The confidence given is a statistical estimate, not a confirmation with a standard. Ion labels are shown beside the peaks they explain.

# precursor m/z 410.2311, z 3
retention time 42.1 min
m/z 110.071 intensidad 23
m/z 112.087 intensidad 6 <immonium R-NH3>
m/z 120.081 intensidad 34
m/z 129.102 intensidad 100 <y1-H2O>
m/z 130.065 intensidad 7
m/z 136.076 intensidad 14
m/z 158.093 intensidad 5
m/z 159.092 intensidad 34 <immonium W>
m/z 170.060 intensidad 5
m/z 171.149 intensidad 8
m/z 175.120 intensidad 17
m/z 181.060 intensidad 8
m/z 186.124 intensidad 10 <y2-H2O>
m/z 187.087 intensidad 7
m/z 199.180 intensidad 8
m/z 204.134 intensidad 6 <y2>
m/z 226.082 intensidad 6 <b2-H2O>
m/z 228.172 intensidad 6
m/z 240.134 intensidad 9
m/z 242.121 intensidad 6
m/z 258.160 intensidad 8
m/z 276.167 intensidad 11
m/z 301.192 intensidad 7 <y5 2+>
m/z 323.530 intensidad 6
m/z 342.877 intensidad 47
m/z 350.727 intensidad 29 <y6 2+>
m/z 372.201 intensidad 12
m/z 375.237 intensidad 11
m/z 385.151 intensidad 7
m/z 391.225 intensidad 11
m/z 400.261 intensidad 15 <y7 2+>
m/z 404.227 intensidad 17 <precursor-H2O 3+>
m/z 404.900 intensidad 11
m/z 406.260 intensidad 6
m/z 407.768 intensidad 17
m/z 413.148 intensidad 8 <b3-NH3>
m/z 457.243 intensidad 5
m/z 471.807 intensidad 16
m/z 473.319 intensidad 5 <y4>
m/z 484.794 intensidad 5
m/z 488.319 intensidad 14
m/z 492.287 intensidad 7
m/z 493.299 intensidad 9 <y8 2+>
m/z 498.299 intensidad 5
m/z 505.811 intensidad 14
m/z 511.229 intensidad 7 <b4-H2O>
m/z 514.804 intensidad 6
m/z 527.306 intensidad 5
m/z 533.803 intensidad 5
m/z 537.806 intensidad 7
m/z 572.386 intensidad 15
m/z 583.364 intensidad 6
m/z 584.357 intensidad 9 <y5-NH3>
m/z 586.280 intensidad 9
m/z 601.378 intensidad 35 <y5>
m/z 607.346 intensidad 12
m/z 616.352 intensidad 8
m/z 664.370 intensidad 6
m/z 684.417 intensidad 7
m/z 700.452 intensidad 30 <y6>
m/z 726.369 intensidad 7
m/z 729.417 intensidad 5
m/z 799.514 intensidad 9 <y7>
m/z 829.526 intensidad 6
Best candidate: QDWVVQRIGK
Confidence: 99%
Could also be: none close
Elemental formula: C55H89N17O15 | Theoretical neutral mass: 1227.6724 Da | Cleavages seen: 6 of 9 | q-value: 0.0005 | Taxon: Homo sapiens | Neutral mass: 1227.671 Da | Residues the ladder does not order: Q1-D2, R7-I8, G9-K10

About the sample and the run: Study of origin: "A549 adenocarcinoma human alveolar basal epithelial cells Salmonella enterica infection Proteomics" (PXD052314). Organisms in this study: Escherichia coli and Homo sapiens. Experimental condition: strain: A549; material: cells. Digestion: none; peptides measured without protease treatment. Precursors were fragmented using HCD; instrument: Orbitrap Exploris 480.